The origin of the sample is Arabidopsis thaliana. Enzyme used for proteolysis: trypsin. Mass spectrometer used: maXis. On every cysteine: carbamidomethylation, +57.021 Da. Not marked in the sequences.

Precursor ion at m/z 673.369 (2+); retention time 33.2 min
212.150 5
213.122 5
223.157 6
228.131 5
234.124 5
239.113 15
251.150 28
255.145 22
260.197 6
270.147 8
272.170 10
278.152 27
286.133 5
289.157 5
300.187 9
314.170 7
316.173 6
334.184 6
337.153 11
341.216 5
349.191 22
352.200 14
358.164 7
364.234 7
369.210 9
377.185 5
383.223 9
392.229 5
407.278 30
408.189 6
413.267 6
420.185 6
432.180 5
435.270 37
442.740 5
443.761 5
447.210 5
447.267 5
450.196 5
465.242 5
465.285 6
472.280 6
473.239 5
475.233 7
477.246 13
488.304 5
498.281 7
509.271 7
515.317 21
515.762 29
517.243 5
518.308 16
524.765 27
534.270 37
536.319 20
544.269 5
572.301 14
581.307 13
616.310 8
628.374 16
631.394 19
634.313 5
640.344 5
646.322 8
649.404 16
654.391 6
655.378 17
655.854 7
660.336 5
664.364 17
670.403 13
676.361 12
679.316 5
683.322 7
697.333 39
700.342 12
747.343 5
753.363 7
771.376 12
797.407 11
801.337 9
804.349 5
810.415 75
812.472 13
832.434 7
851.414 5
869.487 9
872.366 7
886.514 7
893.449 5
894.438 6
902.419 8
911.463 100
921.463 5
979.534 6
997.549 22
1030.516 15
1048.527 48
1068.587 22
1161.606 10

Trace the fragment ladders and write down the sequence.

From precursor m/z 673.369 and charge 2+, the neutral mass comes to 1344.723 Da.

The y series is read from the C-terminus and starts from water plus a proton (19.018):
y2 278.152: +259.134 = a gap that fits K + M (order open)
y3 349.191: +71.039 = A
y4 477.246: +128.055 = Q
y5 534.270: +57.024 = G
y6 697.333: +163.063 = Y
y7 810.415: +113.082 = L/I
y8 911.463: +101.048 = T
y9 1048.527: +137.064 = H
y10 1161.606: +113.079 = L/I
What remains between the final y ion and the whole peptide (MH+)? 184.12 = a gap that fits A + L/I (order open)

Series: b; read from: N-terminus; start: a proton (1.007):
b ion 435.270: +434.263 = a stretch that the mass alone does not identify
b ion 536.319: +101.049 = T
b ion 649.404: +113.085 = L/I
b ion 812.472: +163.068 = Y
b ion 869.487: +57.015 = G
b ion 997.549: +128.062 = Q
b ion 1068.587: +71.038 = A
Remainder from the last b ion to MH+ minus water: 259.13 = a gap that fits K + M (order open)

What the steps support is <184.12>LHTLYGQA<259.134>; they leave the rest open. Any L could be I.

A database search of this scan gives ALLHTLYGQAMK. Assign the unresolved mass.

- AL: calculated 184.121, observed 184.12
- MK: calculated 259.135, observed 259.134
The whole peptide comes to 1344.722 Da, against 1344.723 measured.

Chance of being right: 0.99
Assignments: 911.463 -> y8, 810.415 -> y7, 1048.527 -> y9, 697.333 -> y6, 534.270 -> y5, 435.270 -> b4, 407.278 -> a4, 515.762 -> y9-H2O++, 251.150 -> internal LH, 524.765 -> y9++, 278.152 -> y2, 997.549 -> b9, 349.191 -> y3, 1068.587 -> b10, 536.319 -> b5, 631.394 -> b6-H2O, 664.364 -> precursor-H2O++, 649.404 -> b6, 518.308 -> b5-H2O, 239.113 -> internal HT, 1030.516 -> y9-H2O, 572.301 -> y10-H2O++, 352.200 -> internal LHT, 812.472 -> b7, 581.307 -> y10++, 477.246 -> y4, 1161.606 -> y10, 869.487 -> b8, 364.234 -> internal LLH, 465.285 -> internal LLHT, 223.157 -> internal LH-CO, 420.185 -> internal YGQA, 979.534 -> b9-H2O, 894.438 -> y8-NH3, 517.243 -> y5-NH3, 893.449 -> y8-H2O